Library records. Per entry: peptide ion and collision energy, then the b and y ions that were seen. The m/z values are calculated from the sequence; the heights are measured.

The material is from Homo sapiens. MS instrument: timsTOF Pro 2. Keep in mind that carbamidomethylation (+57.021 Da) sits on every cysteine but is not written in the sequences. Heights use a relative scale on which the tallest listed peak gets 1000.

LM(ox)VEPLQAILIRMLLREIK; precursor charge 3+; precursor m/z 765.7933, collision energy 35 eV
{261.127, 423} (b2)
{360.195, 366} (b3)
{489.238, 376} (b4)
{529.829, 302} (y8++)
{699.455, 322} (y11++)
{799.003, 242} (y13++)
{827.433, 373} (b7)
{898.470, 470} (b8)
{904.071, 749} (y15++)
{968.592, 450} (y16++)
{1011.554, 191} (b9)
{1018.127, 1000} (y17++)
{1091.644, 255} (y18++)

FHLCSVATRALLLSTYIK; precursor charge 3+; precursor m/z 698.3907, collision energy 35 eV
{285.135, 735} (b2)
{398.219, 329} (b3)
{628.832, 554} (b11++)
{639.893, 193} (y11++)
{744.350, 185} (b6)
{835.956, 317} (b15++)
{848.477, 341} (y15++)
{905.019, 1000} (y16++)
{917.488, 289} (b16++)
{950.592, 221} (y8)
{974.030, 478} (b17++)
{1177.730, 181} (y10)

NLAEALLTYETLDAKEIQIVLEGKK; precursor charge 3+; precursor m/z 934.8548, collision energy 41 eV
{228.134, 897} (b2)
{299.171, 826} (b3)
{428.214, 1000} (b4)
{499.251, 639} (b5)
{574.356, 536} (y5)
{612.335, 548} (b6)
{642.898, 658} (y11++)
{673.424, 503} (y6)
{725.419, 574} (b7)
{826.467, 452} (b8)
{842.996, 503} (y15++)
{907.517, 671} (y16++)
{914.567, 594} (y8)
{989.049, 884} (y17++)
{989.530, 652} (b9)
{1039.573, 690} (y18++)
{1096.115, 606} (y19++)
{1152.657, 613} (y20++)
{1188.175, 445} (y21++)
{1252.697, 652} (y22++)
{1288.215, 413} (y23++)
{1332.705, 381} (b12)

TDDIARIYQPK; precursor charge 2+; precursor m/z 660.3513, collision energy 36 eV
{244.166, 858} (y2)
{332.109, 328} (b3)
{445.193, 291} (b4)
{672.331, 534} (b6)
{785.415, 270} (b7)
{804.473, 233} (y6)
{875.510, 220} (y7)
{948.479, 206} (b8)
{988.594, 230} (y8)
{1076.537, 1000} (b9)
{1103.621, 223} (y9)
{1218.648, 375} (y10)